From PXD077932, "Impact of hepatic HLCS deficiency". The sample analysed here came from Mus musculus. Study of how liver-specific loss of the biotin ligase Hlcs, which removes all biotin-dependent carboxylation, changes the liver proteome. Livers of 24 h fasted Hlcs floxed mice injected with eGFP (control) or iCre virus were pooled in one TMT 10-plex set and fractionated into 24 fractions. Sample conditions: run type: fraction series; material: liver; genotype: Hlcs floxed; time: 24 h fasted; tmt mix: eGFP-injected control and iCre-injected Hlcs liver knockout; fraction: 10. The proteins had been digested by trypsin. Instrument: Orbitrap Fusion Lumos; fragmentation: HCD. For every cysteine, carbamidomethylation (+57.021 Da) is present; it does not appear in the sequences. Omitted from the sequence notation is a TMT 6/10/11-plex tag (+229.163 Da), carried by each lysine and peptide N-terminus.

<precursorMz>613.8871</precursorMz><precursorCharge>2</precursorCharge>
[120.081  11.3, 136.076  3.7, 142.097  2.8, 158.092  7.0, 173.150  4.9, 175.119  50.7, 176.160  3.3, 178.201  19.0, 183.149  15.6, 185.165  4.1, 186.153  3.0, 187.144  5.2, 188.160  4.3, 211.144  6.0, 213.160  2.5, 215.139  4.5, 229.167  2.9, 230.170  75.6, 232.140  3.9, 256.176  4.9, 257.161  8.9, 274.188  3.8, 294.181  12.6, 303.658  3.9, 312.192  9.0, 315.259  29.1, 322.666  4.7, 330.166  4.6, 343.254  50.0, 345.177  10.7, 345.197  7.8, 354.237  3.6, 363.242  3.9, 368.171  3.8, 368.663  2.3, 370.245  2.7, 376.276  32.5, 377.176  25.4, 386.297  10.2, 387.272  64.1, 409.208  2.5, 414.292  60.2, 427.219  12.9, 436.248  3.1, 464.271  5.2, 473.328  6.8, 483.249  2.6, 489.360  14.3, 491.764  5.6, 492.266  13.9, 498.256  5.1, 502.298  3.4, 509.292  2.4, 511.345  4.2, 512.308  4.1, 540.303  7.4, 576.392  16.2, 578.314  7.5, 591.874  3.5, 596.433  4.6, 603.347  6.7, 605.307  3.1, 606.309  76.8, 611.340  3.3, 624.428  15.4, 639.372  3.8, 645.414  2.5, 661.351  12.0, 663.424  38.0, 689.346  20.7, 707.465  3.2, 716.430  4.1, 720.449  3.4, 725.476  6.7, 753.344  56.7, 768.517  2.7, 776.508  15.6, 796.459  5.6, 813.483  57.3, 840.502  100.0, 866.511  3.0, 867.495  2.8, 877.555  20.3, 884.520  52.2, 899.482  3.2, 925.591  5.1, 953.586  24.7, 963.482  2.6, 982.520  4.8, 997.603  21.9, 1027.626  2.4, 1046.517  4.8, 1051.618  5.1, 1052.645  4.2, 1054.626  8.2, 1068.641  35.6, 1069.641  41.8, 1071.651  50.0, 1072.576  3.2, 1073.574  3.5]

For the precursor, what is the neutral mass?
M = (m/z − 1.00728) × 2 = 1225.760 Da.

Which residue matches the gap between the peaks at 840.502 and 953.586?
The separation is 113.084, consistent with leucine or isoleucine (L/I) at residue mass 113.084.

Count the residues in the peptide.
Peptide length = 9 residues.

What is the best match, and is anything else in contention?
LAPITDLVR [99%]

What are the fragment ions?
158.09 -> y1-17; 175.12 -> y1; 230.17 -> cleaved tag; 256.18 -> y2-18; 257.16 -> y2-17; 274.19 -> y2; 294.18 -> int. PIT-18; 312.19 -> int. PIT; 315.26 -> a1; 330.17 -> int. ITD; 343.25 -> b1; 370.25 -> y3-17; 386.30 -> a2; 387.27 -> y3; 414.29 -> b2; 427.22 -> int. PITD; 502.30 -> y4; 511.35 -> b3; 540.30 -> int. PITDL; 596.43 -> a4; 603.35 -> y5; 624.43 -> b4; 639.37 -> int. PITDLV; 707.47 -> b5-18; 716.43 -> y6; 725.48 -> b5; 796.46 -> y7-17; 813.48 -> y7; 840.50 -> b6; 866.51 -> y8-18; 867.50 -> y8-17; 884.52 -> y8; 925.59 -> a7; 953.59 -> b7

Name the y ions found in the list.
y1, y2, y3, y4, y5, y6, y7 and y8.